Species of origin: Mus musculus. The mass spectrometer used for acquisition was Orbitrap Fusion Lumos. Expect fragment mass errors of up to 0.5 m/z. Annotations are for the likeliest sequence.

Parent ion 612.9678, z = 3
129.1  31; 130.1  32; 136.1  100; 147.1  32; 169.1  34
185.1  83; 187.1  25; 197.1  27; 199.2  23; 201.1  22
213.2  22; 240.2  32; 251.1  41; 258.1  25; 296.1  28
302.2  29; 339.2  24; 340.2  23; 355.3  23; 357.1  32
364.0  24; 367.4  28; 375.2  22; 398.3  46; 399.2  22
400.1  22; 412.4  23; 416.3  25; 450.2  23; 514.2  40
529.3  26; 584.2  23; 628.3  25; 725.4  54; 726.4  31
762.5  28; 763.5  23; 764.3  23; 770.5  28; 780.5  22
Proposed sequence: unknown
Precursor neutral mass: 1835.882 Da